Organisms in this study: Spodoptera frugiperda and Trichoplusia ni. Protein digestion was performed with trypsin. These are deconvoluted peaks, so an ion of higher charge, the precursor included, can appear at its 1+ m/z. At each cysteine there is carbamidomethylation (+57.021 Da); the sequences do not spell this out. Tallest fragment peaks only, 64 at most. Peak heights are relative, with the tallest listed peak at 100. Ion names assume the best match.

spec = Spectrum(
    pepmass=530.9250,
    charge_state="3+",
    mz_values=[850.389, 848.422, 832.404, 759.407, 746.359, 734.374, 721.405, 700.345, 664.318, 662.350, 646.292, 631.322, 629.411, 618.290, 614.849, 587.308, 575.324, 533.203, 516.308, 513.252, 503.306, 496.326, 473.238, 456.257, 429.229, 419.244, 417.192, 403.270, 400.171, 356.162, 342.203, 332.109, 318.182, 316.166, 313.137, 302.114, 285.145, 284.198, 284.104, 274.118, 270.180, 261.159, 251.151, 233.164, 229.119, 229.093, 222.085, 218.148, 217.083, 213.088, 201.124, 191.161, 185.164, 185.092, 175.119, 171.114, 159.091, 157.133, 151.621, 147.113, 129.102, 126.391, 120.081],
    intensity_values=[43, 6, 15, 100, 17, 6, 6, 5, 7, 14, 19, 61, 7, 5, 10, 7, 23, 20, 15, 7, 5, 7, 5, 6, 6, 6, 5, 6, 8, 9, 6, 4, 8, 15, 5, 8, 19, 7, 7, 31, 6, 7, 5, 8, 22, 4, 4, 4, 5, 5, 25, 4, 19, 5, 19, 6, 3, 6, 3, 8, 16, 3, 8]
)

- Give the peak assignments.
  175.119: y1 +R, 419.244: y3 +ML, 631.322: y5 +PD, 316.166: y5^2, 832.404: y7 +SN, 473.238: y8^2 +L, 533.203: b4, 646.292: b5 +L, 618.290: a5

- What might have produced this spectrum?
  M(ox)QQELLSNPDMLR
Certainty: 99%
Alternative assignments: n/a